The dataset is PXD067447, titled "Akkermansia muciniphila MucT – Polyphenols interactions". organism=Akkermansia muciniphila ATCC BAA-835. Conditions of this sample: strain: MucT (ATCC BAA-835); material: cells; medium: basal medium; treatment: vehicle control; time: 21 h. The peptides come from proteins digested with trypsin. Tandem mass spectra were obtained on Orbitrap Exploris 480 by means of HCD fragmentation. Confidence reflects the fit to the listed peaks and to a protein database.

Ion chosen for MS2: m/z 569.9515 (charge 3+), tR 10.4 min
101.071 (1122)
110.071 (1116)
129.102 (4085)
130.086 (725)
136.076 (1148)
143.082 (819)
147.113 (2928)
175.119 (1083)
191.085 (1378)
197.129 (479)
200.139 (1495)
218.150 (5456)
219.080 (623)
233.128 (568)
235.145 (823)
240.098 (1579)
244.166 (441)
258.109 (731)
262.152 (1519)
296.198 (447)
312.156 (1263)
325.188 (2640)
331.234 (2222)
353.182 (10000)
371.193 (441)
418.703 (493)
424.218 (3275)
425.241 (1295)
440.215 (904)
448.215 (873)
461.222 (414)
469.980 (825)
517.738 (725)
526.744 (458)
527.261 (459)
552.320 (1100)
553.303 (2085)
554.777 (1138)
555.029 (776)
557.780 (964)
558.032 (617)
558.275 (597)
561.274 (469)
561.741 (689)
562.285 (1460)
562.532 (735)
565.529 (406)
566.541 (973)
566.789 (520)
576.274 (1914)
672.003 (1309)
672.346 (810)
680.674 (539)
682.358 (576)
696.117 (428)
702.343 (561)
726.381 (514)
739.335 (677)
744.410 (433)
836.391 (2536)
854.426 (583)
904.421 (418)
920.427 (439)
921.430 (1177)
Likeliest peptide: ESQTAKVQPYQADSR
Estimated probability: 95%
Elemental formula: C71H114N22O27
Mass error: +6.0 ppm
Intensity explained: 19%
Backbone bonds with an ion: 7 of 14
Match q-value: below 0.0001
Protein match: Peptidase M16 domain protein (Amuc_0576, B2UPD6)
Taxon: Akkermansia muciniphila
Order not fixed by the main ion series: E1-Q3, T4-Q8, A12-D13
Fragment annotation: 836.39 y7, 576.27 y5, 262.15 y2, 136.08 Imm-Y, 101.07 Imm-Q, 175.12 y1, 557.78 b10-H2O++, 448.22 y4, 739.34 y6, 558.28 b10-NH3++, 854.43 b8-H2O, 682.36 y12++, 566.79 b10++, 726.38 b7-H2O, 418.70 y7++